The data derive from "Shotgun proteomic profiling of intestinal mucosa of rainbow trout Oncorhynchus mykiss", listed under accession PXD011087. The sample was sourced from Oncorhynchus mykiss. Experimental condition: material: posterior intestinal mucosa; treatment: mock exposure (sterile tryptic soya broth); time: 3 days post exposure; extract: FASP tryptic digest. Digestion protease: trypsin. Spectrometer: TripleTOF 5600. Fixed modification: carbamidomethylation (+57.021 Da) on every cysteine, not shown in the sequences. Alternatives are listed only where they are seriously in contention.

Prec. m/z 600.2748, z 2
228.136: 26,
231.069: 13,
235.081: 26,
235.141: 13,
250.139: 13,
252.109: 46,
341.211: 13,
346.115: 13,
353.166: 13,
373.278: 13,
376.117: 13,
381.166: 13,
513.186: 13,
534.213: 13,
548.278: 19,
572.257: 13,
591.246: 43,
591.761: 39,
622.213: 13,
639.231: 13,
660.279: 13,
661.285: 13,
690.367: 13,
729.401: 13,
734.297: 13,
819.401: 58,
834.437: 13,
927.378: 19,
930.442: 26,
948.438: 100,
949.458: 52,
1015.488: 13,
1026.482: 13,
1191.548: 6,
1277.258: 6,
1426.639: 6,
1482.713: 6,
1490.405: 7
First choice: NHEEEIAAMR
Probability: 90%
Modifications: none
Formula: C48H78N16O18S
Theoretical neutral mass: 1198.5401 Da
Mass error: -4.2 ppm
Share of listed intensity explained: 45%
Residues whose order the peaks leave open: N1-H2, I6-R10
Interpreted peaks: {"b2-NH3": 235.08, "b2": 252.11, "parent-NH3(2+)": 591.76, "b5-NH3": 622.21, "b5": 639.23, "y6": 690.37, "b6-H2O": 734.30, "y7": 819.40, "y8-H2O": 930.44, "y8": 948.44}